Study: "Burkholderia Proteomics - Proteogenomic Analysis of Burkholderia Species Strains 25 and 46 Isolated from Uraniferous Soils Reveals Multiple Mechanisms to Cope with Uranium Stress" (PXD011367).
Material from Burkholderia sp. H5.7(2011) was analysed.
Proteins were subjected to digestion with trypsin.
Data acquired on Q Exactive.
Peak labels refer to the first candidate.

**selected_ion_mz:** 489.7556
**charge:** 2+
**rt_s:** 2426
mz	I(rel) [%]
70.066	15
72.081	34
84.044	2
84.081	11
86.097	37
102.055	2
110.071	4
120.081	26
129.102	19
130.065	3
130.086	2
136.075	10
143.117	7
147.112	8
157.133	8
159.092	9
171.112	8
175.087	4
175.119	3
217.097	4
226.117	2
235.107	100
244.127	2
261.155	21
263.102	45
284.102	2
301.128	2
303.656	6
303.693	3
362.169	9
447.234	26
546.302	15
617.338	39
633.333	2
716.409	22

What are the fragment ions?
147.112	y1+
261.155	y2+
447.234	y3+
546.302	y4+
617.338	y5+
716.409	y6+
263.102	b2+
362.169	b3+
129.102	y1-H2O+
130.086	y1-NH3+
244.127	y2-NH3+
235.107	a2+
143.117	internal VA-CO
171.112	internal VA
301.128	internal WN
72.081	immonium V
84.081	immonium K-NH3
120.081	immonium F
159.092	immonium W

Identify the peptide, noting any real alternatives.
  DFVAVWNK | confident, 99%

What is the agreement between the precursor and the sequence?
The mass error is -0.4 ppm, as the calculated m/z is 489.7558.

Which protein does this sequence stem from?
Catalase-peroxidase (katG, A0AA40UYB2, Burkholderia ubonensis), residues 711 to 718.